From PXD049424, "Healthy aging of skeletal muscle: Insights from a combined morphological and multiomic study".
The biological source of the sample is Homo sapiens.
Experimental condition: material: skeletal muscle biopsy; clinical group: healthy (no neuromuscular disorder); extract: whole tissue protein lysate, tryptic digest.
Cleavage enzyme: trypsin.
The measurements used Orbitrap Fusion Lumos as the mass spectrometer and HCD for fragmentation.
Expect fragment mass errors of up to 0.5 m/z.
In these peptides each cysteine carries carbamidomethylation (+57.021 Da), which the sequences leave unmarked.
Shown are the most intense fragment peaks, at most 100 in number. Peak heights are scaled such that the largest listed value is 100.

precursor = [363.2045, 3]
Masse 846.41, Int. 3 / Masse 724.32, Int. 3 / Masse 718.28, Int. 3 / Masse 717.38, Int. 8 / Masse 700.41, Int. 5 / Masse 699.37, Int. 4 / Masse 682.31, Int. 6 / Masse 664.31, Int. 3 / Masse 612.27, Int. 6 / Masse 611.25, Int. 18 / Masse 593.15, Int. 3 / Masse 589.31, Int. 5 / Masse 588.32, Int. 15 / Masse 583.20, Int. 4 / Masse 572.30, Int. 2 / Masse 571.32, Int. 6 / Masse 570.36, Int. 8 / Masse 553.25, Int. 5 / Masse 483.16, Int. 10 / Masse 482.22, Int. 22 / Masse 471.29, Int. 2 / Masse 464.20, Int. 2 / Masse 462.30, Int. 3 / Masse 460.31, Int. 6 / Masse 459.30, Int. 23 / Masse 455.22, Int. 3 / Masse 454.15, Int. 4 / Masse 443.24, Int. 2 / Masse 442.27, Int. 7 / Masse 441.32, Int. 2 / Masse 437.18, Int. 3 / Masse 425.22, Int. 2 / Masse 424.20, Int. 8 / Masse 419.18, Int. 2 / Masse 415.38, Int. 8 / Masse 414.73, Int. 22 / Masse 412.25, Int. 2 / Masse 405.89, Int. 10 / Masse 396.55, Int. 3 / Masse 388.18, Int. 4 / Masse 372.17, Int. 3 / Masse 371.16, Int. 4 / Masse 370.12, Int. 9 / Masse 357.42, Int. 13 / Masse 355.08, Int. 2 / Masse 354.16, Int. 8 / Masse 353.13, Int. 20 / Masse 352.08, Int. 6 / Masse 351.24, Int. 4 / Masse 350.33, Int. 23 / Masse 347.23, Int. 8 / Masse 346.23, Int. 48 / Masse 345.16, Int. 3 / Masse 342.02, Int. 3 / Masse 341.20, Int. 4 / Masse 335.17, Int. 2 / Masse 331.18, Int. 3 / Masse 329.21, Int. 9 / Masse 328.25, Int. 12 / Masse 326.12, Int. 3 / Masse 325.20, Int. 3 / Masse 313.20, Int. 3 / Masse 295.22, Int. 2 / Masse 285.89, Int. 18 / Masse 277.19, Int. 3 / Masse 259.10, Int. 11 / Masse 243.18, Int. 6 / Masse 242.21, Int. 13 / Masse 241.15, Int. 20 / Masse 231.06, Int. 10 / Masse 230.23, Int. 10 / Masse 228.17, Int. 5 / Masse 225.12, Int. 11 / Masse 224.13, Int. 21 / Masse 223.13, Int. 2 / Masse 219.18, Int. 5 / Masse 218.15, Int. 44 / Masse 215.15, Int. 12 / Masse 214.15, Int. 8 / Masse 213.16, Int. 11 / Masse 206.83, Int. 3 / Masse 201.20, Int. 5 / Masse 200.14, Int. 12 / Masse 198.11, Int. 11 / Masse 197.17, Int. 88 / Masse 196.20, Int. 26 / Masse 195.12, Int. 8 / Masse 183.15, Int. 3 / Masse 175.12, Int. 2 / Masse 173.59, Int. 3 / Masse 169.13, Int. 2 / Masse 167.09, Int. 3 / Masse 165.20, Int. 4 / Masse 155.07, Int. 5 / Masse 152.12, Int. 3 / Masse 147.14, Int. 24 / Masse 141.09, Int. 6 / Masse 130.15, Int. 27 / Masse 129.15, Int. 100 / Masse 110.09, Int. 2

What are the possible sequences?
1. EEKLAEQLK - fairly confident, 95%

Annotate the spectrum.
129.15: y1-H2O, 147.14: y1, 231.06: a2, 241.15: b2-H2O, 259.10: b2, 357.42: precursor-H2O+++, 370.12: b3-NH3 or y3-H2O, 388.18: y3, 405.89: b7-H2O++, 414.73: b7++, 415.38: y7++, 482.22: b4-H2O, 483.16: b4-H2O isotope, 588.32: y5, 589.31: y5 isotope, 700.41: b6

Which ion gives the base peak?
At m/z 129.15 the ion is y1-H2O, which denotes the last residue (K), charge 1+ after loss of water.

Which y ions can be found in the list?
y1, y3, y5 and y7.